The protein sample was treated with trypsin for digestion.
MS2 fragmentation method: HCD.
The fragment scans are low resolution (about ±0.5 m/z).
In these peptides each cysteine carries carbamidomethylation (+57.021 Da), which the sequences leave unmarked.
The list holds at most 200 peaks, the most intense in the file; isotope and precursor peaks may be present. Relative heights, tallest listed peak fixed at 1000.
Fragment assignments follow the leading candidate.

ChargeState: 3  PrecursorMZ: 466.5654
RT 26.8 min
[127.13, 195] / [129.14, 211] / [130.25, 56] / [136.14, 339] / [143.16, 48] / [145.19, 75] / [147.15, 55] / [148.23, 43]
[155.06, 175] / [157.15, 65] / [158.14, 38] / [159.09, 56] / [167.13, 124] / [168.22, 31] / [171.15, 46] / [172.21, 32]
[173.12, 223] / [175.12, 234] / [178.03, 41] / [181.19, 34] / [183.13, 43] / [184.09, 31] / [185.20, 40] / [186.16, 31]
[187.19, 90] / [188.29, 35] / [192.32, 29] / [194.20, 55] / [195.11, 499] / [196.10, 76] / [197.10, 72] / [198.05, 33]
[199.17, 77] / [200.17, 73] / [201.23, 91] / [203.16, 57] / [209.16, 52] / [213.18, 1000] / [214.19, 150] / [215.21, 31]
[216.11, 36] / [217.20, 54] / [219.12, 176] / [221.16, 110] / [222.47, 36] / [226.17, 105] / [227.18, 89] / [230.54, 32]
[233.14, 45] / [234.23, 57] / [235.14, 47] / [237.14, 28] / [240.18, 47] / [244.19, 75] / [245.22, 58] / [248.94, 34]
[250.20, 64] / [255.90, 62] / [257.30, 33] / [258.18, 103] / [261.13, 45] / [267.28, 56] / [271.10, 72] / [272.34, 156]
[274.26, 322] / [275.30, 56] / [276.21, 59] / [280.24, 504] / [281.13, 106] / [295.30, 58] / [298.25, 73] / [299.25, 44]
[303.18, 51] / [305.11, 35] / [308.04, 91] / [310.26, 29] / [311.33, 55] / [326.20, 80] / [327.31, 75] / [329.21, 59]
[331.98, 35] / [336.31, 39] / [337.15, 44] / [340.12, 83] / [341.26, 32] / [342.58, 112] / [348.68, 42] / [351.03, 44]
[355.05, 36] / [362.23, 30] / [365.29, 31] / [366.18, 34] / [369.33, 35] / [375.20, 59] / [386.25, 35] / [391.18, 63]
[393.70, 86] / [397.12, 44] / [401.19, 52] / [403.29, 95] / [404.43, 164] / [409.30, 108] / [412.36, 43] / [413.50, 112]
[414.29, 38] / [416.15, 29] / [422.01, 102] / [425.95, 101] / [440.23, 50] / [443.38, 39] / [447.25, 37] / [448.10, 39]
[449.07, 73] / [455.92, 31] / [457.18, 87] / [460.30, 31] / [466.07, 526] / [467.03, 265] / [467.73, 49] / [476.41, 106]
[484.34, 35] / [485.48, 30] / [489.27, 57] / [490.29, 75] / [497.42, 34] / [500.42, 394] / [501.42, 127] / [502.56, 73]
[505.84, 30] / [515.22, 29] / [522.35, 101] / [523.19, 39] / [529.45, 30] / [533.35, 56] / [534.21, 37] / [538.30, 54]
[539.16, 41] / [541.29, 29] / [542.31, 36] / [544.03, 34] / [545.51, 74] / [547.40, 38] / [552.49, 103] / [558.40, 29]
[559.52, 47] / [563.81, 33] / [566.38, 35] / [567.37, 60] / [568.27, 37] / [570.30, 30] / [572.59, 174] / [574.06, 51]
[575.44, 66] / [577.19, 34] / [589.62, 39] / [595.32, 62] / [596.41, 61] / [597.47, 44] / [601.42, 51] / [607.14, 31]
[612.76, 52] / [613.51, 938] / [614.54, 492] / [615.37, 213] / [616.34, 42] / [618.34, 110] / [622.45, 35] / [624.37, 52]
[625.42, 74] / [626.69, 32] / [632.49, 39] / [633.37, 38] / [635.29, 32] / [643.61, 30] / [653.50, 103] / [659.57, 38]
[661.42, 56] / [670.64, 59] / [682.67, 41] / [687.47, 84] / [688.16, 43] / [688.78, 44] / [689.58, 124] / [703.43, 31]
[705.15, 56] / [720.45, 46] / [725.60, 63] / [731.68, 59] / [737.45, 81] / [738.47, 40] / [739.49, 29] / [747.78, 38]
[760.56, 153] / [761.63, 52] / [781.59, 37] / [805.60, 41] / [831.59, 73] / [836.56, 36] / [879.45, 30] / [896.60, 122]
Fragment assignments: 175.12: y1 +R | 272.34: y2 +P | 409.30: y3 +H | 538.30: y4 +E | 653.50: y5 +D | 896.60: y7 +DK | 522.35: y8^2 +F | 155.06: b2 +GP | 613.51: y10-H2O^2 | 127.13: a2 | 226.17: a3
Peptide candidates:
* GPVTFDKDEHPR, 99%
Modifications: none; Calculated mass: 1396.6735 Da; Intensity explained: 13%; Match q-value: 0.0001; Source protein: Acetyl-CoA acetyltransferase (DR_1960, Q9RT09); Location: 211-222; Organism: Deinococcus radiodurans; Residues whose order the peaks leave open: G1-P2, V3-T4, D6-K7